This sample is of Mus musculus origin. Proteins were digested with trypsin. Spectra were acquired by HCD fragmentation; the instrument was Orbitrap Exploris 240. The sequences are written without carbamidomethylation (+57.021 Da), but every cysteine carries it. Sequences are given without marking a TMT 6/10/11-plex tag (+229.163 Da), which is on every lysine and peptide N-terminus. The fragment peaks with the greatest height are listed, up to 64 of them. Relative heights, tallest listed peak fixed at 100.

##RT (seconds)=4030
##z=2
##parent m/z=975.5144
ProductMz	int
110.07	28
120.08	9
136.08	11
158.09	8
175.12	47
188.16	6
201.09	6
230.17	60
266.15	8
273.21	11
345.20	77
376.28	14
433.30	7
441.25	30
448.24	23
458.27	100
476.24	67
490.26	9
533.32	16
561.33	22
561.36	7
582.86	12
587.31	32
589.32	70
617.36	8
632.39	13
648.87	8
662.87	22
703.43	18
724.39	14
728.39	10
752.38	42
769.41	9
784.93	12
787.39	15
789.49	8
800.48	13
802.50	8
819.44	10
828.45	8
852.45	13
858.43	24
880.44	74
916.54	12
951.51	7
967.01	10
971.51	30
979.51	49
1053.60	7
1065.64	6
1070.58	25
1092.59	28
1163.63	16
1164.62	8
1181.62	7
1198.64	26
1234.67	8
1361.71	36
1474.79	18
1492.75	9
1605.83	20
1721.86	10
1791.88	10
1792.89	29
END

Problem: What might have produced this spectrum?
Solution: DMLYQVLAAEEPSVR (99%)

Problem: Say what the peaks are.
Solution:
  136.08 imm(Y)
  158.09 y1-NH3+
  175.12 y1+
  201.09 int AE
  230.17 intact tag
  345.20 b1+
  441.25 y4-NH3+
  448.24 a2+
  458.27 y4+
  476.24 b2+
  561.33 a3+
  587.31 y5+
  589.32 b3+
  724.39 a4+
  752.38 b4+
  787.39 y7+
  852.45 a5+
  858.43 y8+
  880.44 b5+
  951.51 a6+
  967.01 parent-NH3++
  971.51 y9+
  979.51 b6+
  1070.58 y10+
  1092.59 b7+
  1163.63 b8+
  1181.62 y11-NH3+
  1198.64 y11+
  1234.67 b9+
  1361.71 y12+
  1474.79 y13+
  1492.75 b11+
  1605.83 y14+